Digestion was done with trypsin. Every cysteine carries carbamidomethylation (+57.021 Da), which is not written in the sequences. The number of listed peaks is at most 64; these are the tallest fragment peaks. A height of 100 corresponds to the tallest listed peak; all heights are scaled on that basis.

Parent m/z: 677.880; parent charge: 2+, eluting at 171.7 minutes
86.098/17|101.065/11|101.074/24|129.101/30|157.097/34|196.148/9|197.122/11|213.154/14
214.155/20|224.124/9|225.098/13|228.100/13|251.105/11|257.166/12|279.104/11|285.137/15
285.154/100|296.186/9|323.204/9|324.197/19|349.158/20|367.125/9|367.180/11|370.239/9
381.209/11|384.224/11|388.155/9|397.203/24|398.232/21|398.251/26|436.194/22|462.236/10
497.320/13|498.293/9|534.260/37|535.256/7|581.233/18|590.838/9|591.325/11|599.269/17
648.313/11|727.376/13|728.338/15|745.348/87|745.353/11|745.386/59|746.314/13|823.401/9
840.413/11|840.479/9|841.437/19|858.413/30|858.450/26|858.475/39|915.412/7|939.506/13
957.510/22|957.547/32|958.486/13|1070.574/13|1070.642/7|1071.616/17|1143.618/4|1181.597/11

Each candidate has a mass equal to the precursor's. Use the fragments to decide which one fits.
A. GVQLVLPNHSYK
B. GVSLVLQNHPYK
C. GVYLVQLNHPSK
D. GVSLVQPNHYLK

Option A. The b and y ion matches total 11 for A, 1 for B, 1 for C and 1 for D.

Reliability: very high
Annotated peaks:
mz,ion
397.203,y3
534.260,y4
648.313,y5
745.353,y6
858.450,y7
957.510,y8
1070.574,y9
157.097,b2
285.154,b3
398.232,b4
497.320,b5
727.376,y6-H2O
728.338,y6-NH3
840.413,y7-H2O
841.437,y7-NH3
939.506,y8-H2O
1181.597,y10-NH3
590.838,y10-H2O++
591.325,y10-NH3++
381.209,b4-NH3
129.101,a2
257.166,a3
370.239,a4
213.154,int LV
225.098,int HS
251.105,int SY
349.158,int PNH
388.155,int HSY
436.194,int PNHS
462.236,int LPNH
86.098,immonium L/I
535.256,y4 13C